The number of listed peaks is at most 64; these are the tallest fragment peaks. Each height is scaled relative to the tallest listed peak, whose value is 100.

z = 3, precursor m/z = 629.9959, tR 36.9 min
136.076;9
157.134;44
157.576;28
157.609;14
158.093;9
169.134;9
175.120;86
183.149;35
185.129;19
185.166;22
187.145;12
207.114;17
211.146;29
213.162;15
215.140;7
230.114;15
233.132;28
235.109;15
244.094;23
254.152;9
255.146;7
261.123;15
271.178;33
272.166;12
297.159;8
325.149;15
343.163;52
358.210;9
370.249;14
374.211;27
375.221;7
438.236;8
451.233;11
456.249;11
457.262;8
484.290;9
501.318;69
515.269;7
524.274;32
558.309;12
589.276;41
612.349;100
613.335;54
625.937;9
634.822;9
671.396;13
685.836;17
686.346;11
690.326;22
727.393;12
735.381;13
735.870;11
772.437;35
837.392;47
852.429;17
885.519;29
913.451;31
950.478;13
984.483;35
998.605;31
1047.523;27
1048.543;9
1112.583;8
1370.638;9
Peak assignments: 175.12 = y1, 451.23 = y3, 913.45 = y7, 984.48 = y8, 1112.58 = y9, 685.84 = y12 2+, 735.38 = y13 2+, 852.43 = y15 2+, 185.13 = b2, 272.17 = b3, 158.09 = y1-NH3, 254.15 = b3-H2O, 157.13 = a2, 136.08 = immonium Y
Top candidate: AISFVGSNKAGEYIFER [near certain]
Modifications: none; Calculated monoisotopic mass: 1886.9527 Da; Precursor mass error: +7.0 ppm; Share of listed intensity explained: 23%; Cleavages seen: 9 of 16; From protein: Methylmalonate-semialdehyde/malonate-semialdehyde dehydrogenase [acylating], mitochondrial (ALDH6A1, Q02252); Protein positions: 256-272
Probably mixed in: VIPLFTPQC(+57.02)GK (2+, m/z 630.35): 213.16 = b2, 589.28 = y5, 690.33 = y6, 837.39 = y7, 950.48 = y8

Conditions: Organism of origin: Homo sapiens. Conditions of this sample: material: kidney biopsy, formalin-fixed paraffin-embedded; clinical group: focal segmental glomerulosclerosis (children). Proteolysis: trypsin. MS instrument: Q Exactive HF | fragmentation: HCD.